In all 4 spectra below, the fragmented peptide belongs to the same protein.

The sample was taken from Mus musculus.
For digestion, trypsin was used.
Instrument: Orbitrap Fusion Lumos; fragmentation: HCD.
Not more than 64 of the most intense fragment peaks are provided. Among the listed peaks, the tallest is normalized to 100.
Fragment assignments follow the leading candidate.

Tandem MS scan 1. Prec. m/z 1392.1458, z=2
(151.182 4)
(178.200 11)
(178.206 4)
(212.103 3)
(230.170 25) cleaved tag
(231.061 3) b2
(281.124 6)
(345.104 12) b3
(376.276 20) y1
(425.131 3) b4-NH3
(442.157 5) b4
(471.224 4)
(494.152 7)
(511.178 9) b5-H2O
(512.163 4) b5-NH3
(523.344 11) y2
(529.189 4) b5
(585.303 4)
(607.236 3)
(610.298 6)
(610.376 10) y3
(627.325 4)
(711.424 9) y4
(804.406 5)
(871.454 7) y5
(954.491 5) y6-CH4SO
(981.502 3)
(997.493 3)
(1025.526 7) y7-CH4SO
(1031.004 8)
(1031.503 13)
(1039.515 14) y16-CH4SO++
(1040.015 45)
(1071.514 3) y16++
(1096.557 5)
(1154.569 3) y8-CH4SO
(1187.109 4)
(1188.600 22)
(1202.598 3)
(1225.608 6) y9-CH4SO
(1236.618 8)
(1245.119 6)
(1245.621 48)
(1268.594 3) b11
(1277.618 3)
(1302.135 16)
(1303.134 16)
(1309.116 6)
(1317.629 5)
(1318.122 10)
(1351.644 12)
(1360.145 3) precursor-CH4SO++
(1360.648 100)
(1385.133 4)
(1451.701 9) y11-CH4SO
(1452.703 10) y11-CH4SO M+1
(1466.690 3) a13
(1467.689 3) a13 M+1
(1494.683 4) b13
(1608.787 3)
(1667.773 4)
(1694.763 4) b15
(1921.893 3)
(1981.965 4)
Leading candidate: DDNPSLPPFERPEAEAM[Oxidation]C[Carbamidomethyl]TSFK[TMT6plex] (0.99)

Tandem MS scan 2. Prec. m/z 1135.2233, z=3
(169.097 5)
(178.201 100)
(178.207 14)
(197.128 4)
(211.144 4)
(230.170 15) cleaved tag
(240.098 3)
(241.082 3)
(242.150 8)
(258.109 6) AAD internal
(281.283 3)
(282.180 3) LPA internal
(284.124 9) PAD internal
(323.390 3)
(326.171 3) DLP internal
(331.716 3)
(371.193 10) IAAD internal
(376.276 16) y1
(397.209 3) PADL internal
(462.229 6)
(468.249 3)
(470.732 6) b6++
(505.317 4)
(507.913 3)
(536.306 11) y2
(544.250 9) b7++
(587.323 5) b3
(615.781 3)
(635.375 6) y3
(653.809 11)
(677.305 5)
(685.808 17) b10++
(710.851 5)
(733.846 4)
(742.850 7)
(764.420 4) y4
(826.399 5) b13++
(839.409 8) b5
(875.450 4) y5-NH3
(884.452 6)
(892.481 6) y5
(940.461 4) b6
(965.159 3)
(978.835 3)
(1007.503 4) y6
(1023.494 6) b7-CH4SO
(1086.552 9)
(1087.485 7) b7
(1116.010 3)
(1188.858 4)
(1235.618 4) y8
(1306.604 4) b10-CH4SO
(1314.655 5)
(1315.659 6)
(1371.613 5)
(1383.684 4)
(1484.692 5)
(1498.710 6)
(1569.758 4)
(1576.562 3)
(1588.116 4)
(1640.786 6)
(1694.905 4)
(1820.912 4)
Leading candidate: [TMT6plex]-EVEHDTM[Oxidation]PADLPAIAADFVEDQEVC[Carbamidomethyl]K[TMT6plex] (0.99)

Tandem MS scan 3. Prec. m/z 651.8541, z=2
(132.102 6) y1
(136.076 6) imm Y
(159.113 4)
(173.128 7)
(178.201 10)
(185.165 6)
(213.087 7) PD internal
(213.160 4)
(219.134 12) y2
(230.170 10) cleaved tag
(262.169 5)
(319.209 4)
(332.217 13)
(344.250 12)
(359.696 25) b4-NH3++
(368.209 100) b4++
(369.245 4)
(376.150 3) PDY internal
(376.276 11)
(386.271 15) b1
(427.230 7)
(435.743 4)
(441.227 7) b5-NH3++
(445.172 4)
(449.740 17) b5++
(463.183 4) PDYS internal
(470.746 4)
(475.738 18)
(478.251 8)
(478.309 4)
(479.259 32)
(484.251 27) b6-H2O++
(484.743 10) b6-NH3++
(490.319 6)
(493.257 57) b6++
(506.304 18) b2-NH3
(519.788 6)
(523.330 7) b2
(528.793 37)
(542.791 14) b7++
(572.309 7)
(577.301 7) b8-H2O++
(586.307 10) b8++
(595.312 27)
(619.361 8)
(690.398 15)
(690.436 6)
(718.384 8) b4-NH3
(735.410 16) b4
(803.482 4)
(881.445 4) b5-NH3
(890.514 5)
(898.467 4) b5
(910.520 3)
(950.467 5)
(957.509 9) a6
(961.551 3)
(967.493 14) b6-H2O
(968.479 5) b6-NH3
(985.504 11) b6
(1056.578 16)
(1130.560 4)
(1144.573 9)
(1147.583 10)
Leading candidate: [TMT6plex]-RHPDYSVSL (0.99)

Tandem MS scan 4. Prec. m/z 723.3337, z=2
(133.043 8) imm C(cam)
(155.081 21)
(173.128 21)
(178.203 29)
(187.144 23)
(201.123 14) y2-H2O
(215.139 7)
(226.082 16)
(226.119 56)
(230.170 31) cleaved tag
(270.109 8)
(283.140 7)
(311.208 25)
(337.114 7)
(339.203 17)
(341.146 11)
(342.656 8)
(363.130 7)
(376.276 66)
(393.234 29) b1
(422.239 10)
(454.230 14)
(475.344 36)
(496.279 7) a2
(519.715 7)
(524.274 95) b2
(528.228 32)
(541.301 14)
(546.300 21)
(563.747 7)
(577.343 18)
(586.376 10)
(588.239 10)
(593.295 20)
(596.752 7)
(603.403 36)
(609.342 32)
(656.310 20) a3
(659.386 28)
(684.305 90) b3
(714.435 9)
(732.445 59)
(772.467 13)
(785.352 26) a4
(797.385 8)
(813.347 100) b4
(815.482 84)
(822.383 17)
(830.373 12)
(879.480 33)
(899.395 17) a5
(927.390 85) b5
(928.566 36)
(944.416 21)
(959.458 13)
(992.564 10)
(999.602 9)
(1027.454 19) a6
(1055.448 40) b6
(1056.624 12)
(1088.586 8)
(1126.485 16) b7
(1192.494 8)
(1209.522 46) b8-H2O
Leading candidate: [TMT6plex]-YMC[Carbamidomethyl]ENQATIS (0.99)

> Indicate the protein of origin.
Albumin (Alb, P07724).

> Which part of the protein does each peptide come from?
DDNPSLPPFERPEAEAMCTSFK (131-152), YMCENQATIS (287-296), EVEHDTMPADLPAIAADFVEDQEVCK (316-341), RHPDYSVSL (361-369).

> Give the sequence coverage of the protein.
11% of the protein: 67 of 608 residues.